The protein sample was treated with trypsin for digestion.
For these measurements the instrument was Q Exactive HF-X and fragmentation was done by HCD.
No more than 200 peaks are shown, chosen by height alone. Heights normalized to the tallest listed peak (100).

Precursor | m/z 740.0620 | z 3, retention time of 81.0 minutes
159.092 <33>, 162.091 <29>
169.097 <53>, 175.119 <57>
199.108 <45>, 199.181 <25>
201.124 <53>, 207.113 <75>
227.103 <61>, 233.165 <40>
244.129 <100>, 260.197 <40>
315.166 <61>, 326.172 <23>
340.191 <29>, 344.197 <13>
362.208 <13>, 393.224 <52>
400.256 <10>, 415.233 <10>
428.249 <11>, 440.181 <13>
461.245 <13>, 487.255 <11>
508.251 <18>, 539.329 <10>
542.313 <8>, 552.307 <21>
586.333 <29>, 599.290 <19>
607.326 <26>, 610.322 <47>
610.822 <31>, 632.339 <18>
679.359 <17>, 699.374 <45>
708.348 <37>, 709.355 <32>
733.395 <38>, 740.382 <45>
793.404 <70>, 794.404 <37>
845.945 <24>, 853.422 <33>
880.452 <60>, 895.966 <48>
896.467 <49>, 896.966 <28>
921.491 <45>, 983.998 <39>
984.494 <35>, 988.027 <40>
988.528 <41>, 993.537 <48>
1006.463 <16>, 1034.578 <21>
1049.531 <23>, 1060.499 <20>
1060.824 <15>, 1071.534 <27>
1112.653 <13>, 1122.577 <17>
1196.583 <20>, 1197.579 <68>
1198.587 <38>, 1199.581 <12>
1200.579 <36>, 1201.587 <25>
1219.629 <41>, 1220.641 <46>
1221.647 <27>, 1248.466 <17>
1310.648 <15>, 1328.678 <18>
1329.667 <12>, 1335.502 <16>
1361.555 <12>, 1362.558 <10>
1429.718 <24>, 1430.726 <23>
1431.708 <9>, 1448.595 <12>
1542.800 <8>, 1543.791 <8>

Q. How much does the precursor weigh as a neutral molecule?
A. 2217.164 Da, calculated as (m/z − 1.00728) × 3.

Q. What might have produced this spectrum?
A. SGVAITFLTKEDSAVFYELK - 99%

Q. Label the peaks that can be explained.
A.
ion	m/z
b3	244.129
y2	260.197
b4	315.166
ITF-H2O internal	344.197
ITF internal	362.208
a5	400.256
b5	428.249
FYE internal	440.181
y4	552.307
y5	699.374
y15++	895.966
y15++ isotope	896.467
y15++ 2nd isotope	896.966
y17++	988.027
y17++ isotope	988.528
y9	1071.534
y10	1200.579
y10 isotope	1201.587
y11-H2O	1310.648
y11	1328.678
y12	1429.718
y12 isotope	1430.726
y13	1542.800
y13 isotope	1543.791